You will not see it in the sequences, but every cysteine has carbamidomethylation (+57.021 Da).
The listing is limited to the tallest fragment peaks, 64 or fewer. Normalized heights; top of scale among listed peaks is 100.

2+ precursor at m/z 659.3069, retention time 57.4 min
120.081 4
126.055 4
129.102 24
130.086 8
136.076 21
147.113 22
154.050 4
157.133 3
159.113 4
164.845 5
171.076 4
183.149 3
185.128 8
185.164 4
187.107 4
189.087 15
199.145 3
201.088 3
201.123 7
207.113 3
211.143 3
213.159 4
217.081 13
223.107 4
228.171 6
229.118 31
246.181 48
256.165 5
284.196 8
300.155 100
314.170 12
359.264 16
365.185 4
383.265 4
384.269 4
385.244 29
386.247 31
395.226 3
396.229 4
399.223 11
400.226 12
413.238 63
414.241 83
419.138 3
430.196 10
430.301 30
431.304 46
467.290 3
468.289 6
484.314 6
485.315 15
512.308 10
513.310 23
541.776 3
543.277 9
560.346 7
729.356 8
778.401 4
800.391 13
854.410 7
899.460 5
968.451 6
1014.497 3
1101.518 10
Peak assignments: 147.113 is y1 +K; 365.185 is y3 +SM; 854.410 is y8; 968.451 is y9 +N; 187.107 is b2 +VS; 129.102 is y1-H2O; 130.086 is y1-NH3; 159.113 is a2; 136.076 is immonium Y
First choice: VSYNGSMTISMK
Certainty: probable
Calculated mass: 1316.6105 Da
Mass error: -8.5 ppm
Intensity explained: 11%
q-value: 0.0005
Protein: Outer membrane protein (PBR_0332, D8DXY3)
Position in protein: 247-258
Taxon: Segatella baroniae
Residues the ladder does not order: V1-S2, G5-I9, S10-M11

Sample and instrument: Taxonomy: Segatella baroniae B14. Experimental condition: strain: B14; material: cells; medium: M2-B. enzyme=trypsin. Instrument: Q Exactive HF (fragmentation by HCD).